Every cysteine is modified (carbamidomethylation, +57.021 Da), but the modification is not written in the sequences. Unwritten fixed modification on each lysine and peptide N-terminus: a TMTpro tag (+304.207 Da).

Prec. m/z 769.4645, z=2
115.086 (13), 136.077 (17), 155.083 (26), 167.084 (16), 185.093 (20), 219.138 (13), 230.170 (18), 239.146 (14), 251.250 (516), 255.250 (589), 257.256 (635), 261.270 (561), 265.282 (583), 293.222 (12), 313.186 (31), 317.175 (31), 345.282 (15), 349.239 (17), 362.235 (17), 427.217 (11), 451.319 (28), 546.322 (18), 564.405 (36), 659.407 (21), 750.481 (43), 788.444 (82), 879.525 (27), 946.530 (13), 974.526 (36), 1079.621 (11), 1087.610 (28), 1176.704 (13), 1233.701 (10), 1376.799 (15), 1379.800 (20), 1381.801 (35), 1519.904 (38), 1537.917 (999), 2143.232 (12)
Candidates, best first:
* GPSLEWLK	90%
Mods: only the fixed ones; Theoretical neutral mass: 1536.9161 Da; Intensity explained: 29%; Backbone bonds with an ion: 6 of 7; Observed mass: 1536.914 Da; Order not fixed by the main ion series: P2-S3
Marked peaks:
y1	451.319
y2	564.405
y3	750.481
y4	879.525
y7	1176.704
b1	362.235
b3	546.322
b4	659.407
b5	788.444
b6	974.526
b7	1087.610
a6	946.530
p	1537.917

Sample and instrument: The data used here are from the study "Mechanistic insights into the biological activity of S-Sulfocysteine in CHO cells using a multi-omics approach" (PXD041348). Organism of origin: Cricetulus griseus. Recorded for this sample: run type: fraction series; strain: CHO-K1 GS; material: cells; extract: tryptic peptides, high pH reversed-phase fraction; fraction: fraction 4. Protease for the digest: trypsin. Recorded on timsTOF Pro.